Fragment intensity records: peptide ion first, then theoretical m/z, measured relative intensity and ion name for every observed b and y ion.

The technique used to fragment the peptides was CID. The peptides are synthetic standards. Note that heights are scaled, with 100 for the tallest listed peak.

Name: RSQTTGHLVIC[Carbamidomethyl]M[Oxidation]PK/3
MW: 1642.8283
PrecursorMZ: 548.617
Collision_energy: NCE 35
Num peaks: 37
186.6031 1 b3^2
196.1041 1 y3^2
237.1270 1 b4^2
244.1404 5 b2
244.1656 5 y2
276.1194 1 y4^2
287.6508 1 b5^2
316.1616 1 b6^2
332.6615 1 y5^2
372.1990 2 b3
384.6910 100 b7^2
391.2010 4 y3
438.7377 2 y7^2
441.2330 62 b8^2
473.2467 3 b4
490.7672 33 b9^2
507.2672 13 y8^2
535.7779 3 y9^2
547.3093 1 b10^2
551.2316 1 y4
574.2944 5 b5
586.3018 1 y10^2
627.3246 6 b11^2
631.3158 29 b6
636.8256 2 y11^2
664.3157 46 y5
700.8423 11 b12^2
700.8549 11 y12^2
749.3687 2 b13^2
763.3841 64 y6
768.3748 27 b7
876.4681 23 y7
881.4588 2 b8
980.5272 1 b9
1013.5271 1 y8
1070.5486 1 y9
1093.6113 1 b10

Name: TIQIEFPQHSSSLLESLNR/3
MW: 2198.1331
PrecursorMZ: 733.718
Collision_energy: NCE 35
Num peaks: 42
215.1390 3 b2
245.1426 1 y4^2
289.1619 8 y2
309.6639 1 y5^2
343.1976 15 b3
366.2060 3 y6^2
402.2459 14 y3
456.2816 8 b4
466.2640 3 y8^2
489.2780 44 y4
547.7851 3 b9^2
585.3243 14 b5
591.3011 1 b10^2
618.3206 58 y5
621.8255 9 y11^2
634.8171 7 b11^2
678.3331 13 b12^2
685.8548 6 y12^2
791.4172 32 b14^2
807.9153 46 y14^2
829.4454 2 b7
844.4887 7 y7
855.9385 26 b15^2
872.4366 44 y15^2
899.4545 18 b16^2
928.9787 52 y16^2
931.5208 8 y8
955.9965 15 b17^2
957.5040 7 b8
993.0080 100 y17^2
1013.0180 5 b18^2
1018.5527 5 y9
1049.5500 2 y18^2
1094.5629 2 b9
1105.5848 5 y10
1242.6437 2 y11
1268.6270 1 b11
1355.6591 1 b12
1370.7023 1 y12
1467.7550 1 y13
1468.7430 1 b13
1581.8271 1 b14

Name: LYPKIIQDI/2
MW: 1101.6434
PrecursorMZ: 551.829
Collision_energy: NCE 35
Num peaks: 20
247.1288 4 y2
277.1547 30 b2
308.1969 1 b5^2
364.7389 1 b6^2
365.2289 1 y6^2
374.2074 1 b3
375.1874 4 y3
413.7553 38 y7^2
486.2816 10 b8^2
488.2715 1 y4
495.2870 6 y8^2
502.3024 1 b4
601.3555 1 y5
615.3865 1 b5
728.4705 5 b6
729.4505 2 y6
826.5033 100 y7
856.5291 9 b7
971.5560 3 b8
989.5666 1 y8

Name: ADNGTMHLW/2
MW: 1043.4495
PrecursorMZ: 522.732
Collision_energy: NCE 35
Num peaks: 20
187.0713 33 b2
205.0972 62 y1
301.1143 13 b3
318.1812 30 y2
344.1678 1 y5^2
358.1357 15 b4
364.1451 2 b7^2
420.6871 93 b8^2
429.7000 81 y7^2
455.2401 51 y3
459.1834 22 b5
487.2134 29 y8^2
586.2806 93 y4
590.2239 10 b6
687.3283 53 y5
727.2828 29 b7
744.3497 81 y6
840.3669 100 b8
858.3927 92 y7
973.4196 6 y8

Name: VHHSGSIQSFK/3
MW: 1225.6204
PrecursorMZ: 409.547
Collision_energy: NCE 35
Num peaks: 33
147.1128 7 y1
187.6004 2 b3^2
191.1103 1 y3^2
231.1164 5 b4^2
237.1346 12 b2
255.1396 10 y4^2
259.6271 22 b5^2
294.1812 20 y2
303.1432 27 b6^2
311.6816 17 y5^2
355.1976 4 y6^2
359.6852 44 b7^2
374.1935 24 b3
381.2133 47 y3
383.7083 1 y7^2
423.7145 24 b8^2
427.2243 7 y8^2
461.2256 2 b4
467.2305 8 b9^2
495.7538 21 y9^2
509.2718 100 y4
518.2470 10 b5
540.7647 8 b10^2
564.2833 44 y10^2
605.2791 22 b6
622.3559 19 y5
709.3879 14 y6
718.3631 5 b7
766.4094 5 y7
846.4217 1 b8
853.4414 4 y8
933.4537 1 b9
990.5003 1 y9